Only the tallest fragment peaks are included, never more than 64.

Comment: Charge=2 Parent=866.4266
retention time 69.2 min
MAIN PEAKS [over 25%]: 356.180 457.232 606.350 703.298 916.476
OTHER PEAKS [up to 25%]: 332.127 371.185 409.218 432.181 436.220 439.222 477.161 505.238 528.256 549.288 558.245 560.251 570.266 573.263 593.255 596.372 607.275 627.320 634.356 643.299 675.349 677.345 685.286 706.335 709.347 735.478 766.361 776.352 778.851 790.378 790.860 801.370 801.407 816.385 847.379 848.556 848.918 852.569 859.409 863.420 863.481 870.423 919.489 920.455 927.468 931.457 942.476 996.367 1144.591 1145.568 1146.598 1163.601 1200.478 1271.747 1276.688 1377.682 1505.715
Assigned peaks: 356.180 (b3), 439.222 (b4-H2O), 457.232 (b4), 570.266 (b5-H2O), 593.255 (y5), 685.286 (b6-H2O), 703.298 (b6), 706.335 (y6), 801.407 (y7-H2O), 816.385 (b7), 916.476 (y8), 1144.591 (y10), 1505.715 (y13)
Interpretation: [Acetyl]-LAETMDLPIISTDDR
Confidence: fairly high, 90%
Formula: C73H122N18O28S; Calculated monoisotopic mass: 1730.8397 Da; Matched intensity: 43%; Bonds covered: 8 of 14; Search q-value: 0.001

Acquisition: The sample derives from Arabidopsis thaliana. Sample conditions: extract: IgG bead affinity purification, in-gel tryptic digest. Enzyme: trypsin. Measured on maXis.